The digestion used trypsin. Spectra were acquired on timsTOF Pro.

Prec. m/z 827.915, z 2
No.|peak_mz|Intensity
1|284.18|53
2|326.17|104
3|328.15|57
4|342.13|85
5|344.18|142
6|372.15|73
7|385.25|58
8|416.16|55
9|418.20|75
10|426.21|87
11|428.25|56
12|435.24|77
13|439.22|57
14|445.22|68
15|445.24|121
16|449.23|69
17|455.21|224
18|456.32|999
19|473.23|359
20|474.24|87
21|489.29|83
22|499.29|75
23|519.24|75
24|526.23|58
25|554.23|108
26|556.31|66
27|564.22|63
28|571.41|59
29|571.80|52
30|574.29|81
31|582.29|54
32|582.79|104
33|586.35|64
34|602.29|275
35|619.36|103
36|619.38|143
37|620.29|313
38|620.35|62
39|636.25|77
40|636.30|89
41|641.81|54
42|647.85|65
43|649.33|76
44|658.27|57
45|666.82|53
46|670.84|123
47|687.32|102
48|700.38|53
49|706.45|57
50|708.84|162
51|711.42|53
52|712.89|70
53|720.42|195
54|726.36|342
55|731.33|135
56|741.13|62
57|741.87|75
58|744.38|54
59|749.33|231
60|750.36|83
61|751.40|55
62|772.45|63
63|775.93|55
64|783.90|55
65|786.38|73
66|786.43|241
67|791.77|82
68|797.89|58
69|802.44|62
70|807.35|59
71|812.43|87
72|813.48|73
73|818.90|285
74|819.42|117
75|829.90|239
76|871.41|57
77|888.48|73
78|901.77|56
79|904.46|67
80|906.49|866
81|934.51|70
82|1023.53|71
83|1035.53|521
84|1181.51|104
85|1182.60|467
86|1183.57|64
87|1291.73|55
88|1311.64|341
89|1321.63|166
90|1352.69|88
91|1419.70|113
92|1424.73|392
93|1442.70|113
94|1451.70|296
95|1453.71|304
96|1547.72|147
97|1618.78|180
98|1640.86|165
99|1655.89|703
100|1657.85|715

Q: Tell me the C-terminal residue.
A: Lysine, i.e. K.

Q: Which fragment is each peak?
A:
456.32  y4
619.38  y5
720.42  y6
906.49  y8
1035.53  y9
1182.60  y10
1311.64  y11
1424.73  y12
344.18  b3
473.23  b4
620.29  b5
749.33  b6
888.48  y8-H2O
445.24  y8-NH3++
326.17  b3-H2O
455.21  b4-H2O
731.33  b6-H2O
1181.51  b10-H2O
818.90  prec-H2O++
519.24  internal-IEFE

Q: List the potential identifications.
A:
* ETIEFEGETYPLVK, 99%

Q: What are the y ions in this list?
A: y4, y5, y6, y8, y9, y10, y11 and y12.

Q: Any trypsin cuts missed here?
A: No site was missed.

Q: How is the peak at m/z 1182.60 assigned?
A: m/z 1182.60: y10, the last 10 residues (FEGETYPLVK), charge 1+.